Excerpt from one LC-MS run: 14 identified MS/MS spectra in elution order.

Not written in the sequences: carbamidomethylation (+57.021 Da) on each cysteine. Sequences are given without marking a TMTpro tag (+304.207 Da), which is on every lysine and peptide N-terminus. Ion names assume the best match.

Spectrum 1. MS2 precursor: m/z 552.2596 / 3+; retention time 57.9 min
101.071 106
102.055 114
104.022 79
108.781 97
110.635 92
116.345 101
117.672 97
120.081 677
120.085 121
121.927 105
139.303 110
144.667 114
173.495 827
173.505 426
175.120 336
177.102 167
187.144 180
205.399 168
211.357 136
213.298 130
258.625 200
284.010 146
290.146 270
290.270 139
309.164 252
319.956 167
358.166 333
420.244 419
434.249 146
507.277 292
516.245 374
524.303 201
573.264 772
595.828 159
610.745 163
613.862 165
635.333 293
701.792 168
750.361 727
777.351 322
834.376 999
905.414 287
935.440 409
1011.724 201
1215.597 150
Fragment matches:
  175.120 y1 +R
  290.146 y2 +D
  516.245 y4 +PE
  258.625 y4^2
  573.264 y5 +G
  777.351 y7 +GF
  834.376 y8 +G
  905.414 y9 +A
  420.244 b1 +D
  507.277 b2 +S
  635.333 b3 +Q
  750.361 b4 +D
  935.440 b7 +AGG
  101.071 immonium Q
  102.055 immonium E
  120.081 immonium F
Best match: DSQDAGGFGPEDR, 99%

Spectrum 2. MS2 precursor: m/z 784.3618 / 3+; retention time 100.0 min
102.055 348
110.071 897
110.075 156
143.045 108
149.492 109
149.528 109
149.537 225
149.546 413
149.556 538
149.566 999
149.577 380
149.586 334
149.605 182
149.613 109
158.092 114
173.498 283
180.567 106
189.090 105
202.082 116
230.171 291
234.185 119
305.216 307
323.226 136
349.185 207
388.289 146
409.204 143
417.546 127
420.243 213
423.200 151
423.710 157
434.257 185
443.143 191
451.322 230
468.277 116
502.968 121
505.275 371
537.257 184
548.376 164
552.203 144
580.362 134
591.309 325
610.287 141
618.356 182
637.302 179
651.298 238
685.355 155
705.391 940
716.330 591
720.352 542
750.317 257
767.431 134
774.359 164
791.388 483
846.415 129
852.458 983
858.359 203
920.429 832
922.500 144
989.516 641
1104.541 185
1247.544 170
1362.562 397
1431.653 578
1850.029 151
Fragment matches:
  349.185 y3 +SSR
  505.275 y5 +GV
  618.356 y6 +I
  705.391 y7 +S
  852.458 y8 +F
  989.516 y9 +H
  1104.541 y10 +D
  610.287 y11^2 +D
  1431.653 y13 +PD
  716.330 y13^2
  420.243 b1 +D
  591.309 b3 +GN
  720.352 b4 +E
  791.388 b5 +A
  920.429 b6 +E
  1247.544 b9 +PDD
  1362.562 b10 +D
  750.317 b11^2 +H
  158.092 y1-17
  774.359 b5-17
  858.359 b13-18^2
  443.143 int(PDDD)
  102.055 immonium E
  110.071 immonium H
  305.216 tag ion
Best match: DGNEAEPDDDHFSIGVSSR, 99%

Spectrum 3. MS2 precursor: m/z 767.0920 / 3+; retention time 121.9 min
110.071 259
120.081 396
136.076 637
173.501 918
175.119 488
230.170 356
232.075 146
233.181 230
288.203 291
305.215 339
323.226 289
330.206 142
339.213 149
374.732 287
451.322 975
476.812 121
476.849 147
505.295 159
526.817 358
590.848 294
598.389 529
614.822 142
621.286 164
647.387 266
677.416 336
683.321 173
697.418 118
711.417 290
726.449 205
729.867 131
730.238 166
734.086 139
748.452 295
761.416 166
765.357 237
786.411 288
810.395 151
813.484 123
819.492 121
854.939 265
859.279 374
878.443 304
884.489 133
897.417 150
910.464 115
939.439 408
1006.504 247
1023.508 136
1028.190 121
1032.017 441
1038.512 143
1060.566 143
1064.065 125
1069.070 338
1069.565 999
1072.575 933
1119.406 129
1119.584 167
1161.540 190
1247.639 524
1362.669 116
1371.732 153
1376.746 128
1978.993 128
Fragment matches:
  175.119 y1 +R
  288.203 y2 +L
  765.357 y6
  878.443 y7 +L
  1006.504 y8 +Q
  1119.584 y9 +L
  1247.639 y10 +Q
  1362.669 y11 +D
  505.295 b2 +AE
  526.817 b4^2 +KD
  590.848 b5^2 +Q
  647.387 b6^2 +L
  711.417 b7^2 +Q
  761.416 p-17^3
  305.215 tag ion
Best match: AEKDQLQLSCTELR, 99%

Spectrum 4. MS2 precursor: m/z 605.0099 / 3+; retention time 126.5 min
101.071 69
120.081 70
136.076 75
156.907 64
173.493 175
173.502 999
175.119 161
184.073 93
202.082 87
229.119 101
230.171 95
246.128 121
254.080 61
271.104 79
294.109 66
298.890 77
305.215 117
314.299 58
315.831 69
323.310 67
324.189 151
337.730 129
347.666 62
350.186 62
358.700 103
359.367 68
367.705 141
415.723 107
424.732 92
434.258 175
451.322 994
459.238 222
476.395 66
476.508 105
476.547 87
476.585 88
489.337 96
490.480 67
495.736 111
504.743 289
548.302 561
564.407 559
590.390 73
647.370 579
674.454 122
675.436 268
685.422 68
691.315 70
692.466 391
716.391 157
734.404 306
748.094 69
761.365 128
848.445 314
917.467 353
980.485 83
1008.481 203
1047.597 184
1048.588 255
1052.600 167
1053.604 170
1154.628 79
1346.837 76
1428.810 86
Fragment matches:
  451.322 y1 +K
  564.407 y2 +L
  692.466 y3 +Q
  434.258 b1 +E
  548.302 b2 +N
  647.370 b3 +V
  734.404 b4 +S
  848.445 b5 +N
  1008.481 b6 +C
  674.454 y3-18
  675.436 y3-17
  716.391 b4-18
  980.485 a6
  184.073 int(SN-18)
  202.082 int(SN)
  101.071 immonium Q
  305.215 tag ion
Best match: ENVSNCIQLK, 99%

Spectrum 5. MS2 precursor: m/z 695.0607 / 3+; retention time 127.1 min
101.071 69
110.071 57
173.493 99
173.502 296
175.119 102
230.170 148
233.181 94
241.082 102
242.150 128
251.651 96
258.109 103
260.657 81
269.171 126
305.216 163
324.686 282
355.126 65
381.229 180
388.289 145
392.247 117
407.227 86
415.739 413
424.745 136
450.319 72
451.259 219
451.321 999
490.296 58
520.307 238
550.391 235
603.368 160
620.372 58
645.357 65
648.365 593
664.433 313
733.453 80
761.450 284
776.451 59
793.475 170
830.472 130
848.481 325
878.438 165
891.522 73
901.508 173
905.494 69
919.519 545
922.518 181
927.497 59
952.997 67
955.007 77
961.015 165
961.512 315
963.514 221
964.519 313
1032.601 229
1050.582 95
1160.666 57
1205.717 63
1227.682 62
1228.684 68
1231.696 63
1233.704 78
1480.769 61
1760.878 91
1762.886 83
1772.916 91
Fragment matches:
  451.321 y1 +K
  550.391 y2 +V
  664.433 y3 +N
  793.475 y4 +E
  922.518 y5 +E
  1050.582 y6 +Q
  392.247 b1 +S
  520.307 b2 +Q
  648.365 b3 +Q
  761.450 b4 +L
  848.481 b5 +S
  919.519 b6 +A
  1032.601 b7 +L
  1160.666 b8 +Q
  776.451 y4-17
  905.494 y5-17
  830.472 b5-18
  901.508 b6-18
  620.372 a3
  733.453 a4
  891.522 a6
  242.150 int(QL)
  258.109 int(QE)
  101.071 immonium Q
  305.216 tag ion
Best match: SQQLSALQEENVK via the M+1 peak, 90%

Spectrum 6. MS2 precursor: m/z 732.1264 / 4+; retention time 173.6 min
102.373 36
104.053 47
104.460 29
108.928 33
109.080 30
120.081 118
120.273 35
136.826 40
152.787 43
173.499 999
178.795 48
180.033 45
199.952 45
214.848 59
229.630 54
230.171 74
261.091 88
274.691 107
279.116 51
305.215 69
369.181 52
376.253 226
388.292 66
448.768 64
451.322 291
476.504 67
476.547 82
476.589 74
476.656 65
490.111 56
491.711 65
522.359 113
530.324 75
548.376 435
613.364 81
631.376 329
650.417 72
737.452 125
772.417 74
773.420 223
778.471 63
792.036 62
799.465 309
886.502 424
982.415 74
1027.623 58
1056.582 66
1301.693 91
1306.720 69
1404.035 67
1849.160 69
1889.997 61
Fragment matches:
  451.322 y1 +K
  548.376 y2 +P
  274.691 y2^2
  778.471 y4 +ET
  1056.582 y6 +FM
  376.253 b1 +A
  530.324 b3 +PG
  631.376 b4 +T
  799.465 b6 +PA
  613.364 b4-18
  104.053 immonium M
  120.081 immonium F
  305.215 tag ion
Best match: APGTPAPVQEENDSTAFMETPK, 90%

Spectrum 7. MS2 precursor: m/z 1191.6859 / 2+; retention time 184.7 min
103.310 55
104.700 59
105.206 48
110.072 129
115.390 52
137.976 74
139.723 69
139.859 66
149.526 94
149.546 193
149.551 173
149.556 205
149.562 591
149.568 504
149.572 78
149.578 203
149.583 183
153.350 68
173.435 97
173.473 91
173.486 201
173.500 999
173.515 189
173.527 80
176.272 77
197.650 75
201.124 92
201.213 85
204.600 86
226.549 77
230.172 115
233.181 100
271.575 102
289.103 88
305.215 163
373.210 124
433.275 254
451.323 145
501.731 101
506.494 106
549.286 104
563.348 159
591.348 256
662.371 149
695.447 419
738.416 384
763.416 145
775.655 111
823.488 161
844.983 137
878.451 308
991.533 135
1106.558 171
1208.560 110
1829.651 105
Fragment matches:
  451.323 y1 +K
  695.447 y3 +PF
  433.275 b1 +Q
  591.348 b3 +SA
  738.416 b4 +F
  563.348 a3
  305.215 tag ion
Best match: QSAFPFESGKPFK, 90%

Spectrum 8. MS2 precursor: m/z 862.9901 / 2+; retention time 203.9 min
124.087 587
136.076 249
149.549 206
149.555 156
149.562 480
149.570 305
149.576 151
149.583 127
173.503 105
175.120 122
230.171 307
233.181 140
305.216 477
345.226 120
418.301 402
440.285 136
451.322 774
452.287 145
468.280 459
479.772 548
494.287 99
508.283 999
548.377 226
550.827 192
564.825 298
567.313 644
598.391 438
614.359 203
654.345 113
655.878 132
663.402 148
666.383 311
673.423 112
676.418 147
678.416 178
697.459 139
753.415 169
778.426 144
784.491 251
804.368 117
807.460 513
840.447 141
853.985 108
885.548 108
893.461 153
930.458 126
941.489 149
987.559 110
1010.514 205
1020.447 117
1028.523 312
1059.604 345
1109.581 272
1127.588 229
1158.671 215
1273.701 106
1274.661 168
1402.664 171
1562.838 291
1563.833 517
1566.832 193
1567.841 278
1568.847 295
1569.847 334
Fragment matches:
  451.322 y1 +K
  598.391 y2 +F
  697.459 y3 +V
  784.491 y4 +S
  885.548 y5 +T
  1059.604 y7 +SS
  1158.671 y8 +V
  1273.701 y9 +D
  452.287 b1 +F
  567.313 b2 +D
  666.383 b3 +V
  753.415 b4 +S
  840.447 b5 +S
  941.489 b6 +T
  1028.523 b7 +S
  1127.588 b8 +V
  1274.661 b9 +F
  1010.514 b7-18
  1109.581 b8-18
  853.985 p-18^2
  305.216 tag ion
Best match: FDVSSTSVFK, 99%

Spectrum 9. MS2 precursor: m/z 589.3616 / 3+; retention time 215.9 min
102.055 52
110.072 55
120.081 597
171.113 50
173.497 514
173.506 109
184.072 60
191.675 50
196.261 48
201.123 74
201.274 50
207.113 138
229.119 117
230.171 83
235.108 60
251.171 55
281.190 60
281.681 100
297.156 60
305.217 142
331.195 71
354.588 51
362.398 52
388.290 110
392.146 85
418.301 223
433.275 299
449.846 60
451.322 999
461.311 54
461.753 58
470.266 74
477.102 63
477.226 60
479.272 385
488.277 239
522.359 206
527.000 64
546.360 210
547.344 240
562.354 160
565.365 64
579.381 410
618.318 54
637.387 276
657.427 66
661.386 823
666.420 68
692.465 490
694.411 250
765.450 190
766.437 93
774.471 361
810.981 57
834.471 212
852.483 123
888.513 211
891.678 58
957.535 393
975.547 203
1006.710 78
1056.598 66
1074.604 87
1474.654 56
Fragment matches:
  451.322 y1 +K
  579.381 y2 +Q
  692.465 y3 +L
  433.275 b1 +Q
  546.360 b2 +I
  661.386 b3 +D
  774.471 b4 +L
  888.513 b5 +N
  975.547 b6 +S
  562.354 y2-17
  281.681 y2-17^2
  957.535 b6-18
  1056.598 b7-18
  201.123 int(ID-28)
  229.119 int(ID)
  305.217 tag ion
Best match: QIDLNSVLQK, 99%

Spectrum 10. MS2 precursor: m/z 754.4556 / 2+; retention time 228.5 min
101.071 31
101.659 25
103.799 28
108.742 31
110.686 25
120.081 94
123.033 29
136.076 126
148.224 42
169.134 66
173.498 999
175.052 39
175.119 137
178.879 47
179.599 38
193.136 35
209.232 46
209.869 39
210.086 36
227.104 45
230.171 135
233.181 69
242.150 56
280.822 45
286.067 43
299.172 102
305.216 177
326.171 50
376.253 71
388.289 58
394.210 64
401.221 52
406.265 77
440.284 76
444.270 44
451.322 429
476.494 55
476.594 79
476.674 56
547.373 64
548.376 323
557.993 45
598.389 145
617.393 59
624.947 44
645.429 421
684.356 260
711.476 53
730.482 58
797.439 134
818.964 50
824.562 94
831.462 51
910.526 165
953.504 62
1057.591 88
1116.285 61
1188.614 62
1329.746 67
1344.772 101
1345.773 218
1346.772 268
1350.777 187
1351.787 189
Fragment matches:
  451.322 y1 +K
  598.389 y2 +F
  711.476 y3 +L
  824.562 y4 +L
  406.265 b1 +T
  684.356 b3 +YD
  797.439 b4 +L
  910.526 b5 +L
  1057.591 b6 +F
  120.081 immonium F
  136.076 immonium Y
  305.216 tag ion
Best match: TYDLLFK, 99%

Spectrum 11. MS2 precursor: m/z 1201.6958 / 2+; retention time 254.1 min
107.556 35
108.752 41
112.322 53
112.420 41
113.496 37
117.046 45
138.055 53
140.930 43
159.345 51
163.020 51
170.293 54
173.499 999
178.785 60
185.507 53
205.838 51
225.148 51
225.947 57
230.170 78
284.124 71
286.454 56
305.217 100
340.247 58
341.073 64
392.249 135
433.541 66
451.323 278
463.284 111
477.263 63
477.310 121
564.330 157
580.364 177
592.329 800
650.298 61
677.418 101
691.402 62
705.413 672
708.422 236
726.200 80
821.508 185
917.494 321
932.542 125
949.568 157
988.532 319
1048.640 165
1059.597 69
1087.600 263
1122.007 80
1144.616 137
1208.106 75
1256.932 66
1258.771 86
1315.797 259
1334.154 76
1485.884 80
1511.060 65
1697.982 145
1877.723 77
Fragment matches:
  451.323 y1 +K
  580.364 y2 +E
  708.422 y3 +Q
  821.508 y4 +L
  949.568 y5 +Q
  1048.640 y6 +V
  1258.771 y8 +PI
  1315.797 y9 +G
  1697.982 y13
  392.249 b1 +S
  463.284 b2 +A
  592.329 b3 +E
  705.413 b4 +L
  917.494 b6 +PD
  988.532 b7 +A
  1087.600 b8 +V
  1144.616 b9 +G
  691.402 y3-17
  932.542 y5-17
  564.330 a3
  677.418 a4
  284.124 int(PDA)
  305.217 tag ion
Best match: SAELPDAVGPIVQLQEK, 99%

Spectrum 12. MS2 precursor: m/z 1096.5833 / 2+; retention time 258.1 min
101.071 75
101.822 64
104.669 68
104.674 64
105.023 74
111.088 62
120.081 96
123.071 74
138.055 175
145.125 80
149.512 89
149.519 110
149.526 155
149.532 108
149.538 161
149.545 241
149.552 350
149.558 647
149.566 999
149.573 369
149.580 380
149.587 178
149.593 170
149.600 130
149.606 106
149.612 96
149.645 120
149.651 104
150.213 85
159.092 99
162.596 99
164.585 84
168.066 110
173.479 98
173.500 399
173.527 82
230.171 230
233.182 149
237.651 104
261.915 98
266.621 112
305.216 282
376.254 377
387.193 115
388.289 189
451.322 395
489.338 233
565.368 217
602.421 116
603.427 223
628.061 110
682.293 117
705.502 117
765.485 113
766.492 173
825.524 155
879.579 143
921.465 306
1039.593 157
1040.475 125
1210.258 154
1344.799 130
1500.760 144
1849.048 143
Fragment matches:
  451.322 y1 +K
  565.368 y2 +N
  825.524 y4 +LF
  1500.760 y11
  376.254 b1 +A
  921.465 b7
  101.071 immonium Q
  120.081 immonium F
  305.216 tag ion
Best match: ATSQGGDLMSDLFNK, 90%

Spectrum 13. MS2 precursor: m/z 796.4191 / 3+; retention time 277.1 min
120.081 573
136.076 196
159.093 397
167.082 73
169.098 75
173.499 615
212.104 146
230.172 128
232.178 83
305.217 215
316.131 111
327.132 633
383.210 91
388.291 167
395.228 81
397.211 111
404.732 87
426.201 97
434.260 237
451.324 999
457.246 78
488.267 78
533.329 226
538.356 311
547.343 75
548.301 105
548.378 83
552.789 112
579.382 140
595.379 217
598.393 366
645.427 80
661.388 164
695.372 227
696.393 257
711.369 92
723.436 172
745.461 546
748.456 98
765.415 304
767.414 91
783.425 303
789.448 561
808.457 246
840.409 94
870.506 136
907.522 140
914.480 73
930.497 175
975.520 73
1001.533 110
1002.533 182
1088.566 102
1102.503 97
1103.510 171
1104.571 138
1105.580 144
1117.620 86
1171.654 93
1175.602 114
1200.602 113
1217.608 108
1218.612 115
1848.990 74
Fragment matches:
  451.324 y1 +K
  598.393 y2 +F
  745.461 y3 +F
  434.260 b1 +E
  533.329 b2 +V
  696.393 b3 +Y
  783.425 b4 +S
  930.497 b5 +F
  1001.533 b6 +A
  1088.566 b7 +S
  1217.608 b8 +E
  765.415 b4-18
  327.132 int(PND)
  426.201 int(PNDV)
  120.081 immonium F
  136.076 immonium Y
  305.217 tag ion
  1218.612 b8 iso1
Best match: EVYSFASEPNDVFFK, 99%
Looks chimeric with: ELNQWEALTEFGQSK/3 at m/z 796.76, with y2 538.356, b2 547.343, b3 661.388, y4 723.436, b4 789.448, y5 870.506, b6 1104.571, b7 1175.602

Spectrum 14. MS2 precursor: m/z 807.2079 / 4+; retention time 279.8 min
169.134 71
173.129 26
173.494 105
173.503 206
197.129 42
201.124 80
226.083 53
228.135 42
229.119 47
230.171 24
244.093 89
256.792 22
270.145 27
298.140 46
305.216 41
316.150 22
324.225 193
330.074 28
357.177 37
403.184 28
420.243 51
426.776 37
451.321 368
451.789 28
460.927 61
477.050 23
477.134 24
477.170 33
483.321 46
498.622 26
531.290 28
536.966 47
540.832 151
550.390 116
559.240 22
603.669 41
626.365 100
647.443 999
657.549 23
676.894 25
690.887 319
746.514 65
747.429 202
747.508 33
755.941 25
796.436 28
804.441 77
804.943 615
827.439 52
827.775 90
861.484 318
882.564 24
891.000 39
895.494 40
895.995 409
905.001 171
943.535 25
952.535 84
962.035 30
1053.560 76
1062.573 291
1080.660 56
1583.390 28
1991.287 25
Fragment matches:
  451.321 y1 +K
  550.390 y2 +V
  647.443 y3 +P
  324.225 y3^2
  746.514 y4 +V
  420.243 b1 +D
  426.776 b2^2 +K
  483.321 b3^2 +L
  1080.660 b4 +D
  540.832 b4^2
  626.365 b6^2 +GN
  690.887 b7^2 +E
  747.429 b8^2 +L
  804.943 b9^2 +D
  861.484 b10^2 +L
  905.001 b11^2 +S
  1062.573 b14^2 +LSD
  796.436 b9-17^2
  895.995 b11-18^2
  952.535 b12-18^2
  1053.560 b14-18^2
  169.134 int(VP-28)
  173.129 int(LS-28)
  197.129 int(VP)
  201.124 int(LS)
  226.083 int(NE-18)
  228.135 int(LN)
  229.119 int(LD)
  244.093 int(NE)
  298.140 int(DLS-18)
  316.150 int(DLS)
  357.177 int(NEL)
  403.184 int(SLSD)
  305.216 tag ion
Best match: DKLDGNELDLSLSDLNEVPVK, 99%

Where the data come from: Species: Mus musculus. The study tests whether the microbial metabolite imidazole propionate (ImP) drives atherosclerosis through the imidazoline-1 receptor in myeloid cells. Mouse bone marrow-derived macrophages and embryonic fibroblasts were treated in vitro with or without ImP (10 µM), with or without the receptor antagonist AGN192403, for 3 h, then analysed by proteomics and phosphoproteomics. Peptides were produced with trypsin as the protease. Which instrument and fragmentation? Orbitrap Fusion and HCD.